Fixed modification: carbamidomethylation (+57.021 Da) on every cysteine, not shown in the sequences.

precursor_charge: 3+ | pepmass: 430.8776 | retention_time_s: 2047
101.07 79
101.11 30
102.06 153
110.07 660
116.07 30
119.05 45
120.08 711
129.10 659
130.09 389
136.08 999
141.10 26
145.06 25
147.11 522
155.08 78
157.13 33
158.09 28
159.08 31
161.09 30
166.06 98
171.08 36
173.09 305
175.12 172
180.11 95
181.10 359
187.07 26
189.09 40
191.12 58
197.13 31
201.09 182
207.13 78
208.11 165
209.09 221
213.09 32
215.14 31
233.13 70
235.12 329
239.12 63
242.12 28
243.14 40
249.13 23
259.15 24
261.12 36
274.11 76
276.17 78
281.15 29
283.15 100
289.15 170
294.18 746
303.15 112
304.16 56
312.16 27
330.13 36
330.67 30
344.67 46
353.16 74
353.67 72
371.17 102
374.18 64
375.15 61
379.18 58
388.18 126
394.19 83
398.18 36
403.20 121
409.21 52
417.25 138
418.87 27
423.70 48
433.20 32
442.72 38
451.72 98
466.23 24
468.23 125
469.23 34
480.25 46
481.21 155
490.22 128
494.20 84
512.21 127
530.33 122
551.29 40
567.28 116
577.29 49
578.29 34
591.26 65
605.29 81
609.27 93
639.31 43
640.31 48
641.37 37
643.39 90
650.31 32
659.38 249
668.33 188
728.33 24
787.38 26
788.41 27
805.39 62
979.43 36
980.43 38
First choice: QPYPHTSADFK
Confidence: confident
Modifications: none
Chemical formula: C59H83N15O18
Monoisotopic mass: 1289.6041 Da
Bonds covered: 8 of 10
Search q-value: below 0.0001
Order not fixed by the main ion series: Q1-Y3
Marked peaks: a1 at 101.07; immonium K at 101.11; immonium H at 110.07; immonium F at 120.08; y1-H2O at 129.10; y1-NH3 at 130.09; immonium Y at 136.08; y1 at 147.11; int(SA) at 159.08; int(TS-CO) at 161.09; int(TS-H2O) at 171.08; int(AD) at 187.07; int(TS) at 189.09; int(PH-CO) at 207.13; b2-H2O at 208.11; b2-NH3 at 209.09; int(PY-CO) at 233.13; int(PH) at 235.12; int(HT) at 239.12; int(PY) at 261.12; int(SAD) at 274.11; y2-H2O at 276.17; y2 at 294.18; b5-H2O^2 at 303.15; b5^2 at 312.16; b6-H2O^2 at 353.67; b3-H2O at 371.17; y7-H2O^2 at 394.19; y7^2 at 403.20; y3 at 409.21; b8-NH3^2 at 433.20; y8-H2O^2 at 442.72; y8^2 at 451.72; b4-H2O at 468.23; y4 at 480.25; b9-H2O^2 at 490.22; y5 at 567.28; b5-H2O at 605.29; int(PHTSAD) at 609.27; y6-H2O at 650.31; y6 at 668.33; y7-H2O at 787.38; y7 at 805.39; b9-H2O at 979.43; b9-H2O+i at 980.43
Further peaks fit a co-eluting peptide: AEEILER, 2+, precursor 430.23. Ions: y1 at 175.12; b2 at 201.09; y2 at 304.16; b3 at 330.13; y3 at 417.25; y4 at 530.33; y5 at 659.38

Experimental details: The sample was obtained from Candida albicans. Recorded for this sample: material: isolated mitochondria; extract: FASP trypsin digest. The digest was prepared with trypsin. The instrument in this experiment was LTQ Orbitrap Elite; ions were fragmented by HCD.